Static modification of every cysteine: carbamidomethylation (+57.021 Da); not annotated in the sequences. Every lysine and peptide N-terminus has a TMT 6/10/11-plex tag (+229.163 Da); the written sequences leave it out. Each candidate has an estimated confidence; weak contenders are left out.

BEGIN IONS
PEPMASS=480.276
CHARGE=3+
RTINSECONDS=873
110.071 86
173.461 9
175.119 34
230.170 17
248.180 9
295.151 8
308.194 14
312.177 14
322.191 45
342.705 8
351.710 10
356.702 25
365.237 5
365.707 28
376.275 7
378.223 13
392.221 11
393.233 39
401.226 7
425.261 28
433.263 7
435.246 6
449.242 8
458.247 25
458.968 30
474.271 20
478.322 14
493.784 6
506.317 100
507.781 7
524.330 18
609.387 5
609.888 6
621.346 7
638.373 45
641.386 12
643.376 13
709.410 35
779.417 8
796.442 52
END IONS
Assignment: YIHSANVLHR
How sure: 99%
Formula: C62[13C]4H104N19[15N]O16
Bonds covered: 9 of 9
Order not shown by the fragments: none
Peak labels: 175.119: y1, 312.177: y2, 425.261: y3, 524.330: y4, 638.373: y5, 709.410: y6, 796.442: y7, 393.233: b1, 506.317: b2, 643.376: b3, 322.191: b3++, 365.707: b4++, 401.226: b5++, 458.247: b6++, 507.781: b7++, 295.151: y2-NH3, 621.346: y5-NH3, 779.417: y7-NH3, 356.702: b4-H2O++, 392.221: b5-H2O++, 449.242: b6-H2O++, 365.237: a1, 478.322: a2, 474.271: parent-H2O+++, 110.071: imm. H, 230.170: intact tag

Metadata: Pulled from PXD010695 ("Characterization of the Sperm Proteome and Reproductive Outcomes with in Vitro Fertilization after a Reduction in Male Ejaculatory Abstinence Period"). This one is from Homo sapiens. The sample: material: sperm from semen; clinical group: normal. The peptides come from proteins digested with trypsin. Which instrument and fragmentation? Orbitrap Fusion and HCD.